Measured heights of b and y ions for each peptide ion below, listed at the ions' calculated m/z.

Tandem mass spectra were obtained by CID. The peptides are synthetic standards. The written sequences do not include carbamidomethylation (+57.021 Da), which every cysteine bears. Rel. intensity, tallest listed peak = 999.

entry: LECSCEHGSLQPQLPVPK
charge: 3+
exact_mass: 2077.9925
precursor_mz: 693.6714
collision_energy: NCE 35
moz: [243.134, 244.166, 403.165, 440.287, 453.774, 458.668, 510.316, 530.695, 553.371, 587.237, 650.227, 651.266, 681.429, 715.394, 763.822, 778.482, 779.270, 795.409, 820.364, 838.925, 868.890, 906.541, 916.329, 918.940, 983.461, 1019.625, 1060.382, 1173.466, 1301.525]
h: [100, 70, 40, 70, 20, 10, 10, 70, 30, 70, 20, 719, 120, 20, 20, 899, 380, 30, 60, 200, 10, 60, 10, 999, 70, 10, 50, 50, 110]
label: ["b2+", "y2+", "b3+", "y4+", "y8++", "b7++", "y9++", "b9++", "y5+", "b10++", "b5+", "b11++", "y6+", "y13++", "b13++", "y7+", "b6+", "y14++", "b14++", "y15++", "b15++", "y8+", "b7+", "y16++", "y17++", "y9+", "b9+", "b10+", "b11+"]

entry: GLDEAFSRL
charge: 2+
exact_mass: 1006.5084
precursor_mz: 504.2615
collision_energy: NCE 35
moz: [171.113, 286.140, 288.203, 375.235, 415.182, 419.209, 438.714, 475.751, 486.219, 522.303, 593.341, 633.288, 720.320, 722.383, 837.410, 876.421]
h: [30, 60, 70, 180, 90, 70, 999, 30, 280, 330, 150, 90, 40, 70, 130, 370]
label: ["b2+", "b3+", "y2+", "y3+", "b4+", "y7++", "b8++", "y8++", "b5+", "y4+", "y5+", "b6+", "b7+", "y6+", "y7+", "b8+"]

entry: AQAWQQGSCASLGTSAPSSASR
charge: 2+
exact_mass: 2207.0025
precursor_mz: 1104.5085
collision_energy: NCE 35
moz: [420.220, 457.219, 507.252, 585.278, 604.305, 675.342, 676.317, 713.337, 762.374, 770.358, 812.373, 857.390, 863.422, 876.402, 920.443, 969.442, 1004.961, 1017.421, 1033.527, 1068.990, 1088.458, 1120.559, 1175.490, 1191.596, 1288.574, 1345.595, 1351.627, 1438.659, 1446.643, 1495.681, 1533.675, 1604.712, 1623.739, 1701.765, 1751.798, 1788.797, 1875.829, 1937.877, 1946.866]
h: [30, 40, 20, 60, 999, 320, 30, 70, 360, 40, 30, 50, 200, 110, 919, 230, 200, 70, 310, 40, 130, 410, 120, 200, 330, 90, 180, 110, 150, 470, 100, 410, 280, 10, 120, 20, 20, 10, 50]
label: ["y4+", "b4+", "y5+", "b5+", "y6+", "y7+", "y14++", "b6+", "y8+", "b7+", "y17++", "b8+", "y9+", "y18++", "y10+", "y19++", "y20++", "b9+", "y11+", "y21++", "b10+", "y12+", "b11+", "y13+", "b12+", "b13+", "y14+", "y15+", "b14+", "y16+", "b15+", "b16+", "y17+", "b17+", "y18+", "b18+", "b19+", "y19+", "b20+"]

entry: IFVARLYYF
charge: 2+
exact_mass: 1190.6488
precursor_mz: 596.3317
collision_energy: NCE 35
moz: [261.160, 294.187, 329.150, 360.228, 431.265, 432.261, 466.255, 492.213, 513.792, 539.790, 587.366, 605.297, 700.450, 761.398, 832.435, 863.514, 931.504, 1026.577, 1078.572]
h: [300, 20, 709, 80, 250, 60, 80, 80, 659, 40, 719, 20, 170, 100, 250, 999, 669, 400, 50]
label: ["b2+", "b5++", "y2+", "b3+", "b4+", "b7++", "y7++", "y3+", "b8++", "y8++", "b5+", "y4+", "b6+", "y5+", "y6+", "b7+", "y7+", "b8+", "y8+"]

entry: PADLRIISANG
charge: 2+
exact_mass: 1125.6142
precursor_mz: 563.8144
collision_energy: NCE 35
moz: [169.097, 190.082, 261.119, 284.124, 333.700, 348.151, 390.242, 397.208, 433.758, 461.235, 469.277, 479.769, 515.288, 526.298, 553.309, 574.320, 666.393, 730.421, 779.477, 843.505, 866.509, 937.547, 958.532, 1029.569]
h: [30, 160, 60, 120, 20, 280, 70, 40, 100, 110, 160, 20, 20, 559, 100, 20, 120, 70, 999, 80, 140, 340, 150, 40]
label: ["b2+", "y2+", "y3+", "b3+", "b6++", "y4+", "b7++", "b4+", "b8++", "y5+", "b9++", "y9++", "y10++", "b10++", "b5+", "y6+", "b6+", "y7+", "b7+", "y8+", "b8+", "b9+", "y9+", "y10+"]

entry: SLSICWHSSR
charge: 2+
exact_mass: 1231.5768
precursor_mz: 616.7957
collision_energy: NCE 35
moz: [175.119, 201.123, 262.151, 288.155, 349.183, 401.239, 416.680, 473.222, 486.242, 516.738, 561.270, 573.280, 672.321, 832.352, 884.408, 945.436, 971.440, 1032.468, 1058.472]
h: [10, 60, 50, 90, 190, 30, 120, 190, 230, 999, 50, 110, 340, 629, 130, 140, 40, 250, 40]
label: ["y1+", "b2+", "y2+", "b3+", "y3+", "b4+", "y6++", "y7++", "y4+", "y8++", "b5+", "y9++", "y5+", "y6+", "b7+", "y7+", "b8+", "y8+", "b9+"]

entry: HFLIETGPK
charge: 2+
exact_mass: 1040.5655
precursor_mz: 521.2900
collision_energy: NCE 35
moz: [244.166, 285.135, 301.187, 398.219, 399.711, 402.235, 511.303, 531.277, 640.345, 644.361, 757.445, 798.414, 904.514]
h: [20, 539, 30, 60, 10, 230, 40, 60, 120, 250, 999, 30, 480]
label: ["y2+", "b2+", "y3+", "b3+", "b7++", "y4+", "b4+", "y5+", "b5+", "y6+", "y7+", "b7+", "y8+"]